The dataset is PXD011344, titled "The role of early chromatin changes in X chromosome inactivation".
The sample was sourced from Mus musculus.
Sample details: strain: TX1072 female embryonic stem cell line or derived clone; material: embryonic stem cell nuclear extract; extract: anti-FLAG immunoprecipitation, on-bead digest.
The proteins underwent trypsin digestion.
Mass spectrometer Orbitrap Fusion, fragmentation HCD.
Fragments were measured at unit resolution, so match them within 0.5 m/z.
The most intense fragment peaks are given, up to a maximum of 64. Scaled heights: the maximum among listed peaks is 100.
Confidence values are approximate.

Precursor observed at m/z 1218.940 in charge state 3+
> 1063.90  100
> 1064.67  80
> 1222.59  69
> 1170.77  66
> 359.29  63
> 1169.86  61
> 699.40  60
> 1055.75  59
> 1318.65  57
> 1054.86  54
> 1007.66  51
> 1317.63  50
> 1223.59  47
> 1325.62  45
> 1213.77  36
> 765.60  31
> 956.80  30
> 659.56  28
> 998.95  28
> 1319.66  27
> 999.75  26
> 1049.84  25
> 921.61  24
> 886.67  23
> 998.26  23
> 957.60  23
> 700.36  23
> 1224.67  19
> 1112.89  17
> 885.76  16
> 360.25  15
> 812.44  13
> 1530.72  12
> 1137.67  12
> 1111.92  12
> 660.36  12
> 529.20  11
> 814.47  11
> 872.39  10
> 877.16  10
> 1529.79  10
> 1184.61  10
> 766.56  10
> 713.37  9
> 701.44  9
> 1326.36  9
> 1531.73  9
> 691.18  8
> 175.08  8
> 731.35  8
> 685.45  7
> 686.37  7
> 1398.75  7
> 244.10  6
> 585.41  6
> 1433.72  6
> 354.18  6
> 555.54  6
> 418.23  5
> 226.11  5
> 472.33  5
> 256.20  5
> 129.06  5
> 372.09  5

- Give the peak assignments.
  y1 +R 175.08; y3 +PS 359.29; y6 +PQD 699.40; y7 +L 812.44; y12 1317.63; y12^2 659.56; y14 +PD 1529.79; y14^2 765.60; y16^2 +TL 872.39; b4 529.20; b6 +AI 713.37; b7 +T 814.47; b10 +QQN 1184.61; b12 +TI 1398.75; b15^2 +QNE 885.76; b17^2 +AA 956.80; b19^2 +TL 1063.90; b20^2 +P 1111.92; b21^2 +D 1169.86; y2-18 244.10; y5-17 585.41; b18-18^2 998.26; b19-18^2 1054.86; a6 685.45; y3 M+1 360.25; y6 M+1 700.36

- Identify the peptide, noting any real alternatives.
  KREDAITQQNTIQNEAATLPDPGTSYLPQDPSR
Confidence: 99%
Not ruled out: none in contention

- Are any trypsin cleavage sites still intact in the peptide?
  2 missed, following K1 and R2.

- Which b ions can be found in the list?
  b4, b6, b7, b10, b12, b15, b17, b19, b20 and b21.

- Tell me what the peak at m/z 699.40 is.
  It is y6 at m/z 699.40: the last 6 residues (PQDPSR), charge 1+.